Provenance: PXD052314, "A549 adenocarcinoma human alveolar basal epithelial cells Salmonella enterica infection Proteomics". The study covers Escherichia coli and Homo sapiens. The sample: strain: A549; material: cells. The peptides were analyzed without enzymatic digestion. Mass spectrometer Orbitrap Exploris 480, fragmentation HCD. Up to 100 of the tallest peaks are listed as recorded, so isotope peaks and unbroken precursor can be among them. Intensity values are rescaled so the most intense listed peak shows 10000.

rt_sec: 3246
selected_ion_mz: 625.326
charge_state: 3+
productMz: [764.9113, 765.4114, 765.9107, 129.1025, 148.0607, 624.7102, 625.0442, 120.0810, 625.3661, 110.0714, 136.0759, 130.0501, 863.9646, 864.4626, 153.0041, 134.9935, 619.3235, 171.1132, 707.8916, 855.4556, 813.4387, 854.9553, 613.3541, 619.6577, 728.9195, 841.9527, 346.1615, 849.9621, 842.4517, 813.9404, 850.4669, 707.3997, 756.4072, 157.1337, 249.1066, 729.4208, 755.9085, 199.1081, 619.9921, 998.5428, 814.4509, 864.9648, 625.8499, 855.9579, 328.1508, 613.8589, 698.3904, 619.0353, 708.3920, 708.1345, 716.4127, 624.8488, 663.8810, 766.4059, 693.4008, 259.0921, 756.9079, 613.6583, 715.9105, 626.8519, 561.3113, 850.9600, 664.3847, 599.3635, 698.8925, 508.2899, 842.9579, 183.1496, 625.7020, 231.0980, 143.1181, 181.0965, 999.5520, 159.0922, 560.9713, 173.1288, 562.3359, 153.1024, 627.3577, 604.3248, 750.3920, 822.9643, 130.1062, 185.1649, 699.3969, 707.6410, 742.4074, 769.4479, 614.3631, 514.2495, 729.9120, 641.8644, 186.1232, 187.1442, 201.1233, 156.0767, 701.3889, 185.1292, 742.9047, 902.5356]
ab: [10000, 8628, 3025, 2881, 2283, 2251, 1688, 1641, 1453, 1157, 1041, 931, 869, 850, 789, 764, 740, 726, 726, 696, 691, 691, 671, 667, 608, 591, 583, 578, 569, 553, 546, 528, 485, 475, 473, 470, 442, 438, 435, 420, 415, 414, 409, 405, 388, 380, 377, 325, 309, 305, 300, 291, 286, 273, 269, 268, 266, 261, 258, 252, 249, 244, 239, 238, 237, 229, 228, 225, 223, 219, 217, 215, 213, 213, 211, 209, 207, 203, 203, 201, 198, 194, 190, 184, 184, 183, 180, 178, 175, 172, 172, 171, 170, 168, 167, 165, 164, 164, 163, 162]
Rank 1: FEELRRLAPITSDPTE - very likely, 90%
Elemental formula: C82H132N22O28 | Taxon: Homo sapiens | Observed mass: 1872.956 Da | Residues the ladder does not order: F1-A8, P9-I10
Peak labels: F immonium = 120.0810, y1-H2O = 130.0501, y1 = 148.0607, LA-CO internal = 157.1337, PT-CO internal = 171.1132, PT-H2O internal = 181.0965, LA internal = 185.1292, PT internal = 199.1081, y2-H2O = 231.0980, y2 = 249.1066, EE internal = 259.0921, y3-H2O = 328.1508, y3 = 346.1615, b8²⁺ = 508.2899, PITSD internal = 514.2495, b10²⁺ = 613.3541, b10²⁺ isotope = 613.8589, b10²⁺ 2nd isotope = 614.3631, precursor-H2O³⁺ = 619.3235, precursor-H2O³⁺ isotope = 619.6577, precursor-H2O³⁺ 2nd isotope = 619.9921, b11²⁺ = 663.8810, b11²⁺ isotope = 664.3847, b12-H2O²⁺ = 698.3904, b12-H2O²⁺ isotope = 698.8925, b12-H2O²⁺ 2nd isotope = 699.3969, b12²⁺ = 707.3997, b13-H2O²⁺ = 755.9085, b13-H2O²⁺ isotope = 756.4072, b13-H2O²⁺ 2nd isotope = 756.9079, b13²⁺ = 764.9113, b13²⁺ isotope = 765.4114, b13²⁺ 2nd isotope = 765.9107, b13²⁺ 3rd isotope = 766.4059, b14²⁺ = 813.4387, b14²⁺ isotope = 813.9404, b15-H2O²⁺ = 854.9553, b15-H2O²⁺ isotope = 855.4556, b15-H2O²⁺ 2nd isotope = 855.9579, b15²⁺ = 863.9646, b15²⁺ isotope = 864.4626, b15²⁺ 2nd isotope = 864.9648, b8-NH3 = 998.5428, b8-NH3 isotope = 999.5520